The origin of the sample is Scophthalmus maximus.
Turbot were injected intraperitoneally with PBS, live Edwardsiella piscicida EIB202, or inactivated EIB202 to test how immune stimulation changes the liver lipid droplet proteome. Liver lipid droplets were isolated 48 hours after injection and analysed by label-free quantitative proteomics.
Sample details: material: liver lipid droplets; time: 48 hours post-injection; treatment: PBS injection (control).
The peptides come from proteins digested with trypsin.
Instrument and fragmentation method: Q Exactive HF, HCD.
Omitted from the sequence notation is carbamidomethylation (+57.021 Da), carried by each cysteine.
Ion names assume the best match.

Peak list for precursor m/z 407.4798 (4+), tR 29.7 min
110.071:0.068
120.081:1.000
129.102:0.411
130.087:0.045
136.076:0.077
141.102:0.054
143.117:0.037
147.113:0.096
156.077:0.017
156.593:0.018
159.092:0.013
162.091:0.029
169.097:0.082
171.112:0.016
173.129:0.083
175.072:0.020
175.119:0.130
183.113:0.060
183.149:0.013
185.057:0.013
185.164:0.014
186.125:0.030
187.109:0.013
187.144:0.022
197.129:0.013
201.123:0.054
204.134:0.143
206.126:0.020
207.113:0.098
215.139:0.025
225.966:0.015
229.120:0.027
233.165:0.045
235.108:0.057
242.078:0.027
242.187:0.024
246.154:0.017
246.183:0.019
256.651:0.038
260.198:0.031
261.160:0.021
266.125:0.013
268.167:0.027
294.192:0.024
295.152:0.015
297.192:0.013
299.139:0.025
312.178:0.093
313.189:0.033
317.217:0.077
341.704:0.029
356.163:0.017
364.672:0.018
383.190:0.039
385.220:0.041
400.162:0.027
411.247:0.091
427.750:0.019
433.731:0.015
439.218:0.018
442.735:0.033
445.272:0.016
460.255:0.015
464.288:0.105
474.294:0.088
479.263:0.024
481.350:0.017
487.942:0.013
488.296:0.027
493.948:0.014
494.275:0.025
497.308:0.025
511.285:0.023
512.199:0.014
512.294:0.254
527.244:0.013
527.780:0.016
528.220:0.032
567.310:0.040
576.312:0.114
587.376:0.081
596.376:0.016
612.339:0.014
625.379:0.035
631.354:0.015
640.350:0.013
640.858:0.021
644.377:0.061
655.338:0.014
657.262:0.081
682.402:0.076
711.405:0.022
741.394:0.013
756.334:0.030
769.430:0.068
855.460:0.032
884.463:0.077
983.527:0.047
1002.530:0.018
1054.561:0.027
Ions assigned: [(175.119, "y1 +R"), (312.178, "y2 +H"), (156.593, "y2^2"), (411.247, "y3 +V"), (206.126, "y3^2"), (512.294, "y4 +T"), (256.651, "y4^2"), (625.379, "y5 +L"), (313.189, "y5^2"), (682.402, "y6 +G"), (341.704, "y6^2"), (769.430, "y7 +S"), (385.220, "y7^2"), (884.463, "y8 +D"), (442.735, "y8^2"), (983.527, "y9 +V"), (1054.561, "y10 +A"), (527.780, "y10^2"), (576.312, "y11^2 +P"), (640.350, "y12^2 +K"), (493.948, "y14^3 +SL"), (235.108, "b2 +FS"), (644.377, "b6"), (1002.530, "b10"), (295.152, "y2-NH3"), (433.731, "y8-H2O^2"), (567.310, "y11-H2O^2"), (631.354, "y12-H2O^2"), (207.113, "a2"), (141.102, "internal PA-CO"), (143.117, "internal AV-CO"), (169.097, "internal PA"), (171.112, "internal AV"), (173.129, "internal SL-CO"), (183.113, "internal SL-H2O"), (187.144, "internal LT-CO"), (197.129, "internal LT-H2O"), (201.123, "internal SL"), (215.139, "internal LT"), (242.187, "internal LK"), (268.167, "internal PAV"), (297.192, "internal KPA"), (383.190, "internal PAVD"), (527.244, "internal PAVDSG"), (110.071, "immonium H"), (120.081, "immonium F")]
Putative IDs: {"FSLKPAVDSGLTVHR": "99%"}
Modifications: none; Formula: C73H119N21O21; Calculated mass: 1625.8889 Da; Backbone bonds with an ion: 14 of 14; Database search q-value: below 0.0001; Residues whose order the peaks leave open: none